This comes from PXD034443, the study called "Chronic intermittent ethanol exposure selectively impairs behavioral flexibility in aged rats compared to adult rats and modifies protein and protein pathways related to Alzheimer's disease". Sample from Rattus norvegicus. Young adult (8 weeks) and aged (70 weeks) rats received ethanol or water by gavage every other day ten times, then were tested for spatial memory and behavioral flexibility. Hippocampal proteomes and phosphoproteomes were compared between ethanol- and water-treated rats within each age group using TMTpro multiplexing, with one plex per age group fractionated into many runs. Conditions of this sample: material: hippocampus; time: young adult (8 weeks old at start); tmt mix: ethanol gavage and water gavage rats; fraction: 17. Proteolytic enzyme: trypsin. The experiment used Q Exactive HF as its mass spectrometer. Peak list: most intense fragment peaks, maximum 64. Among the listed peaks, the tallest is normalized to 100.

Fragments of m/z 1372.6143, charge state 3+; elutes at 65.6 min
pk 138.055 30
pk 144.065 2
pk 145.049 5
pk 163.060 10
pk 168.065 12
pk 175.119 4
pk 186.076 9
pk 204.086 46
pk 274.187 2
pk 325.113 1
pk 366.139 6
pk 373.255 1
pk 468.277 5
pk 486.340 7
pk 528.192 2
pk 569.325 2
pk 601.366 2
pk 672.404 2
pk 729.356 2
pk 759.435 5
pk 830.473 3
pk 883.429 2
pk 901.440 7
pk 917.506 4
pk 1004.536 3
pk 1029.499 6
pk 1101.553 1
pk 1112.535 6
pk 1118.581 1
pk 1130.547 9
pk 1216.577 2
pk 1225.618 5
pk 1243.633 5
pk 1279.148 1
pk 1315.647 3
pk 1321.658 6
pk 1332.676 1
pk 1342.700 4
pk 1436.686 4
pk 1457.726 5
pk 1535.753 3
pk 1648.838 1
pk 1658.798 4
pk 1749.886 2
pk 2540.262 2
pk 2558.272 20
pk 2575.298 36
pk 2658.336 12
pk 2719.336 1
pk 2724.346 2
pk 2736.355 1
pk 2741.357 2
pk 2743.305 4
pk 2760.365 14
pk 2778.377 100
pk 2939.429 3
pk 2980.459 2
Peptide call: [+304.2071]-YTC[+57.0215]TAQTIVDN[+1540.5285]SSASADLVVR - 90%
Modifications: a TMTpro tag on the N-terminus, carbamidomethylation on C3 and an N-glycan of composition HexNAc2Hex7 on N11; Molecular formula: C160[13C]7H276N30[15N]2O84S; Monoisotopic mass: 4114.8205 Da; Mass error: +0.1 ppm; Explained intensity: 78%; Bonds covered: 19 of 20; Taxon: Rattus norvegicus; Observed mass: 4114.821 Da; Order taken from the database: T4-A5
Marked peaks:
175.119	y1
274.187	y2
373.255	y3
486.340	y4
601.366	y5
672.404	y6
759.435	y7
830.473	y8
917.506	y9
1004.536	y10
1118.581	y11
1332.676	y13
468.277	b1
569.325	b2
729.356	b3
901.440	b5
1029.499	b6
1130.547	b7
1243.633	b8
1342.700	b9
1457.726	b10
1658.798	b12
1101.553	y11-NH3
1216.577	y12-NH3
1315.647	y13-NH3
883.429	b5-H2O
1112.535	b7-H2O
1225.618	b8-H2O
138.055	oxonium HexNAc fragment
144.065	oxonium HexNAc fragment
168.065	oxonium HexNAc-2H2O
186.076	oxonium HexNAc-H2O
204.086	oxonium HexNAc
366.139	oxonium HexHexNAc
528.192	oxonium Hex2HexNAc
2575.298	Y0
2778.377	Y1